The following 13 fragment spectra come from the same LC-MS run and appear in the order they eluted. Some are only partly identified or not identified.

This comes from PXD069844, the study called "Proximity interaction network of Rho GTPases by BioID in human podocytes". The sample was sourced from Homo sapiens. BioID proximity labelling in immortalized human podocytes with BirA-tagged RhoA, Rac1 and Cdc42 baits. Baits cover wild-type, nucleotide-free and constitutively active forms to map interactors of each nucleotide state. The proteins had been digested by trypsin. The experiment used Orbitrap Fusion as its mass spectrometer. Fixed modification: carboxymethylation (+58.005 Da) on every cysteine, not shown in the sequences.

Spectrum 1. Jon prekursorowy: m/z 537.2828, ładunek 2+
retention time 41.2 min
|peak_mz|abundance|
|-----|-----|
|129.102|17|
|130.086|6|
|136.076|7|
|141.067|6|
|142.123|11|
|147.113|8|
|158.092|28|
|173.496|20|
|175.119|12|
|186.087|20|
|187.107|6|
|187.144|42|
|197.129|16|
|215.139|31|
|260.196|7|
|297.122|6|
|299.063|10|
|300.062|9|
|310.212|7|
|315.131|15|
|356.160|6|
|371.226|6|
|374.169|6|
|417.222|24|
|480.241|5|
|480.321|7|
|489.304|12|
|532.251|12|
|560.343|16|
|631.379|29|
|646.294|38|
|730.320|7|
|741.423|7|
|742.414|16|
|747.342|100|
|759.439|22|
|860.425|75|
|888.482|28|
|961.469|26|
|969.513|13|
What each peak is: 631.379 = y6, 158.092 = a2, 888.482 = y8, 759.439 = y7, 186.087 = b2, 129.102 = y1-H2O, 742.414 = y7-NH3, 560.343 = y5, 315.131 = b3, 489.304 = y4, 147.113 = y1, 741.423 = y7-H2O, 260.196 = y2, 371.226 = y3-NH3, 130.086 = y1-NH3, 297.122 = b3-H2O
Best hit: NAEQAATQLK (very strong, 99%)
Formula: C44H76N14O17
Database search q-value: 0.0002
From protein: Kinectin (KTN1, Q86UP2)
Location: 478-487
Stretches of unproven order: N1-A2, T7-Q8

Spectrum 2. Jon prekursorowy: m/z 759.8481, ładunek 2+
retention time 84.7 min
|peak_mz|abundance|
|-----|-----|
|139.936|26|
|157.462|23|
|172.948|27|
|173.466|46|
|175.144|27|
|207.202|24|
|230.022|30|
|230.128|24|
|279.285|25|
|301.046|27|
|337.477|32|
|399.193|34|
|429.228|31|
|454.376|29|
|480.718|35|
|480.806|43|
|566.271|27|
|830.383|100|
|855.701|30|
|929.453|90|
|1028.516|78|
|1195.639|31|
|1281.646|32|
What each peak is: 830.383 = y7, 929.453 = y8, 1028.516 = y9, 566.271 = y5
Best hit: ETCVVVYTGYGNR (strong, 90%)
Formula: C65H99N17O23S
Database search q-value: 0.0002
From protein: Survival motor neuron protein (SMN1, Q16637)
Location: 121-133
Stretches of unproven order: E1-V4, Y7-T8, G9-R13

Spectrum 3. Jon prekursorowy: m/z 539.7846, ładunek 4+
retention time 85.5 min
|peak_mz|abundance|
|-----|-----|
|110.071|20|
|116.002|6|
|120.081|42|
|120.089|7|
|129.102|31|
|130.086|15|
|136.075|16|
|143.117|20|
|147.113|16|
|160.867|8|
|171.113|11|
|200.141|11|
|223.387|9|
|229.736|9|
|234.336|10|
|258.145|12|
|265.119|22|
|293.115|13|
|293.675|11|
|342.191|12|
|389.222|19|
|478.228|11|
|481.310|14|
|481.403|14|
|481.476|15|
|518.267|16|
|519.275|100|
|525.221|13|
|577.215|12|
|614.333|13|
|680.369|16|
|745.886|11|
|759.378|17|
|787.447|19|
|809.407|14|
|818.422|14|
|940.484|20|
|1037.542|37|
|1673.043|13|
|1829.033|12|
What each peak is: 519.275 = y10 2+, 120.081 = Imm-F, 1037.542 = y10, 129.102 = y1-H2O, 940.484 = y9, 110.071 = Imm-H, 143.117 = int. GI-CO, 389.222 = b3, 147.113 = y1, 130.086 = y1-NH3, 818.422 = b7, 614.333 = b5, 258.145 = int. GIS, 171.113 = int. GI, 200.141 = y2-H2O
Best hit: M[Oxidation]KLPQFGISTPGSDLHVNAK (strong, 90%)
Formula: C95H154N26O29S
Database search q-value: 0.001
From protein: Neuroblast differentiation-associated protein AHNAK (AHNAK, Q09666)
Location: 5406-5425
Stretches of unproven order: M1-L3, P4-Q5, F6-G7, I8-T10, G12-A19

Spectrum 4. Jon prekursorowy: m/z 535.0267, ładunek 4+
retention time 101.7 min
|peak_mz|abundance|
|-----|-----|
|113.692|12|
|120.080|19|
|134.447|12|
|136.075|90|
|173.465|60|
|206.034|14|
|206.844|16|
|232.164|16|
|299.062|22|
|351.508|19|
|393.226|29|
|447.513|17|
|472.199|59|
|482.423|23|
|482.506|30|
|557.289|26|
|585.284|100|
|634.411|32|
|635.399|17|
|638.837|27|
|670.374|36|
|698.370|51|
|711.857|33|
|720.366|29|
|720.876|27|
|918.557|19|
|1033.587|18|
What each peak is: 585.284 = b5, 136.075 = Imm-Y, 472.199 = b4, 698.370 = b6, 670.374 = a6, 711.857 = y12-NH3 2+, 634.411 = y5, 393.226 = y3, 720.366 = y12 2+, 638.837 = y11 2+, 557.289 = a5, 918.557 = y8, 120.080 = Imm-F, 1033.587 = y9
Best hit: RGPCIIYNEDNGIIKAFR (strong, 90%)
Formula: C94H149N27O28S
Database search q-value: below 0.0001
From protein: Large ribosomal subunit protein uL4 (RPL4, P36578)
Location: 205-222
Stretches of unproven order: R1-C4, N8-E9, N11-I13, I14-K15, A16-R18

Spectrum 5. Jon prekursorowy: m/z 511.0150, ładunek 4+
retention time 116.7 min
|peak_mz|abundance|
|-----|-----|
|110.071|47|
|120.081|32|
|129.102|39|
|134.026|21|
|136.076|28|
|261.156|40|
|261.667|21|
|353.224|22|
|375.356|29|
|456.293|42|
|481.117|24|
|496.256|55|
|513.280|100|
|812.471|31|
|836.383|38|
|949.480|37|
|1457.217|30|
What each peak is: 513.280 = b4, 496.256 = b4-NH3, 110.071 = Imm-H, 261.156 = y2, 129.102 = y1-H2O, 836.383 = y7, 949.480 = y8
Best hit: QRLDIDLTHLIDSCVNK (strong, 90%)
Formula: C86H145N25O30S
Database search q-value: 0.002
From protein: Protein diaphanous homolog 2 (DIAPH2, O60879)
Location: 471-487
Stretches of unproven order: Q1-D4, I5-H9, I11-V15, N16-K17

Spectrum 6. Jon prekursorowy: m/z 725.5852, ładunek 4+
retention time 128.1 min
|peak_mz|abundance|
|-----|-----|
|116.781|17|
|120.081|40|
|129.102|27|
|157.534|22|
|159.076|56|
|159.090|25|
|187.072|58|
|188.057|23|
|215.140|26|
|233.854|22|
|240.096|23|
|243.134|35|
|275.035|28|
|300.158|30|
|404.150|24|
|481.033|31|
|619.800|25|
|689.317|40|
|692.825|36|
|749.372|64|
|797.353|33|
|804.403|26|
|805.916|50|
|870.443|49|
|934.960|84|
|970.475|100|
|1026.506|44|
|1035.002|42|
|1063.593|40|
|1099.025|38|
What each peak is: 970.475 = y16 2+, 934.960 = y15 2+, 749.372 = y12 2+, 187.072 = b2, 159.076 = a2, 805.916 = y13 2+, 870.443 = y14 2+, 1099.025 = y18 2+, 692.825 = y11 2+, 243.134 = int. LE, 300.158 = b3, 215.140 = int. LE-CO, 619.800 = y10-H2O 2+, 404.150 = int. LEC
Best hit: DALECLEQAEEIIQQEHSDKEEVR (strong, 90%)
Formula: C119H191N33O49S
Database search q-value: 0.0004
From protein: Interferon-induced protein with tetratricopeptide repeats 5 (IFIT5, Q13325)
Location: 69-92
Stretches of unproven order: D1-A2, E4-L6, E7-Q8, Q14-R24

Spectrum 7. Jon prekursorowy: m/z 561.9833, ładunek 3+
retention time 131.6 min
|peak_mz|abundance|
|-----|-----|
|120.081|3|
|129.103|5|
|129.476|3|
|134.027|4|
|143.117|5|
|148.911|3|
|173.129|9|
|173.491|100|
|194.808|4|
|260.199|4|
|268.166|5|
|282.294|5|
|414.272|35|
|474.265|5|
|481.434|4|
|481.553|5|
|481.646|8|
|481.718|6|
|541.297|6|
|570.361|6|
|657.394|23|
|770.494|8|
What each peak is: 414.272 = y4, 657.394 = y7, 570.361 = y6, 541.297 = b5, 129.103 = y1-H2O, 268.166 = int. PGL, 260.199 = y2
Best hit: VLQEALCVISGVPGLK (strong, 90%)
Formula: C75H130N18O23S
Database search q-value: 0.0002
From protein: Stalled ribosome sensor GCN1 (GCN1, Q92616)
Location: 642-657
Stretches of unproven order: V1-A5, L6-I9, G11-V12, P13-G14, L15-K16

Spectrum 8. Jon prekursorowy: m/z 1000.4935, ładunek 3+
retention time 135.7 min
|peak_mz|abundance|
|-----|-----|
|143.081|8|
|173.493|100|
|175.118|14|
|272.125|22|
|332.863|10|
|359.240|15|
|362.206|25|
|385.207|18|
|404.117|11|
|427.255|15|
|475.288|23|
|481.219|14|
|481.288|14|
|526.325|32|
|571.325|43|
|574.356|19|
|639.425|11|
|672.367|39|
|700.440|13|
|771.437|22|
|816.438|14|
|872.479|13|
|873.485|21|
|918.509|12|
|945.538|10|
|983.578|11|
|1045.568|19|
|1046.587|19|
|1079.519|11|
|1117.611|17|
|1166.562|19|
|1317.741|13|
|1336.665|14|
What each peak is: 571.325 = y5, 672.367 = y6, 771.437 = y7, 1166.562 = y10, 359.240 = y3, 175.118 = y1, 1336.665 = y12, 918.509 = y8, 1079.519 = y9
Best hit: KDLSSPSQYDTGVALTGLSCFVTPDLAR (strong, 90%)
Formula: C130H207N33O46S
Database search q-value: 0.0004
From protein: AP-3 complex subunit delta-1 (AP3D1, O14617)
Location: 118-145
Stretches of unproven order: K1-T16, G17-L18, P24-D25, L26-A27
Probably co-isolated: AAELIANSLATAGDGLIELR [z=2] - 143.081 = b2, 272.125 = b3, 385.207 = b4, 700.440 = y6, 872.479 = y8

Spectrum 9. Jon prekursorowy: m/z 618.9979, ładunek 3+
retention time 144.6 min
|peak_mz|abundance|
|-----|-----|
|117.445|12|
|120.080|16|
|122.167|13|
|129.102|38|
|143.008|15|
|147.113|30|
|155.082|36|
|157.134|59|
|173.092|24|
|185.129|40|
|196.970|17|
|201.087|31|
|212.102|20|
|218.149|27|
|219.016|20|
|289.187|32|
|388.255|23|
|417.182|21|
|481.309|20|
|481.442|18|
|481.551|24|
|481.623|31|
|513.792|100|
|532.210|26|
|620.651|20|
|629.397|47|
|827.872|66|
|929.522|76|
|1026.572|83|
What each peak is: 513.792 = y10 2+, 1026.572 = y10, 929.522 = y9, 157.134 = a2, 629.397 = y6, 185.129 = b2, 129.102 = y1-H2O, 155.082 = int. PG, 289.187 = y3, 147.113 = y1, 218.149 = y2, 388.255 = y4, 417.182 = int. LCAA, 212.102 = int. PGG
Best hit: ALLDLCAAPGGWLQVAAK (strong, 90%)
Formula: C84H135N21O24S
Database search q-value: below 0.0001
From protein: pre-rRNA 2'-O-ribose RNA methyltransferase FTSJ3 (FTSJ3, Q8IY81)
Location: 47-64
Stretches of unproven order: A1-L2, L3-A8, G10-W12, L13-Q14

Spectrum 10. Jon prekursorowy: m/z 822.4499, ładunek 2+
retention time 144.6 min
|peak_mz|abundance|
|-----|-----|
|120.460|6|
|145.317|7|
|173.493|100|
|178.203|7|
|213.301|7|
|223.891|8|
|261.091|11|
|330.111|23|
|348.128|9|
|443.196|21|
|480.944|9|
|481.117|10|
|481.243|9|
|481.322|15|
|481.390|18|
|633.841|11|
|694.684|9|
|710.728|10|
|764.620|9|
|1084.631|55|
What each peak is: 1084.631 = y10, 330.111 = b3-H2O, 443.196 = b4-H2O, 261.091 = b2, 348.128 = b3
Best hit: CVSLVPGVTLDLIEK (weak, 60%)

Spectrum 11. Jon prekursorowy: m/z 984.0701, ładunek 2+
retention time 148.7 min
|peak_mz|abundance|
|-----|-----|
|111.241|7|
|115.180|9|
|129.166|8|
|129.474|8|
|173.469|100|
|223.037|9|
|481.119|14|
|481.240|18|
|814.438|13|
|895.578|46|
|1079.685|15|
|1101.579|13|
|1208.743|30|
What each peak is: 895.578 = y8, 1208.743 = y11, 1079.685 = y10
Best hit: TPVFSNIEALPANLLLVR (weak, 60%)

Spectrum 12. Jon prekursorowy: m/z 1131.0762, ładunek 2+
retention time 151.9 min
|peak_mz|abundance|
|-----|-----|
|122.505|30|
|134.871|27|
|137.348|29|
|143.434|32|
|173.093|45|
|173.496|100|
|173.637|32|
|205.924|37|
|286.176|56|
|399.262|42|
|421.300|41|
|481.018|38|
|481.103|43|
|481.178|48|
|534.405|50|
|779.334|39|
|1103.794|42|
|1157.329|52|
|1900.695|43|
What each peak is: 286.176 = b3, 173.093 = b2, 399.262 = b4
Best hit: TALLQGFELDPSNLGGWSLDK (weak, 60%)

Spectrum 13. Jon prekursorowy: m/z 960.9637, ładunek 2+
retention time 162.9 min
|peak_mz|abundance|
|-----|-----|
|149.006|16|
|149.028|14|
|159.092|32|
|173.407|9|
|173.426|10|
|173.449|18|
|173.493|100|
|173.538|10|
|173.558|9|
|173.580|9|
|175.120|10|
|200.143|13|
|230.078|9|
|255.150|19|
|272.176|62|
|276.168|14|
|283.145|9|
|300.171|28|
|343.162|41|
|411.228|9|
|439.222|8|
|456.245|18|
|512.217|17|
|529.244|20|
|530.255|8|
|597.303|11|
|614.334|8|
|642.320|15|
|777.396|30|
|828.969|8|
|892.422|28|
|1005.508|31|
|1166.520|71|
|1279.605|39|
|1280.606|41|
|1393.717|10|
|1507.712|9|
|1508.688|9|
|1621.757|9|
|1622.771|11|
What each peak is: 1166.520 = y9, 272.176 = a2, 1280.606 = y10 iso1, 343.162 = int. LND, 1279.605 = y10, 159.092 = Imm-W, 1005.508 = y8, 777.396 = y6, 300.171 = b2, 892.422 = y7, 529.244 = b4, 456.245 = int. LNDL, 512.217 = b4-NH3, 642.320 = b5, 276.168 = y2, 1622.771 = y13 iso1, 175.120 = y1, 1507.712 = y12, 1621.757 = y13, 230.078 = int. ND, 614.334 = a5
Best hit: WLNDLLCLDCLNITR (very strong, 99%)
Formula: C83H133N21O27S2
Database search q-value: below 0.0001
From protein: RNA cytidine acetyltransferase (NAT10, Q9H0A0)
Location: 480-494
Stretches of unproven order: W1-L2, C10-I13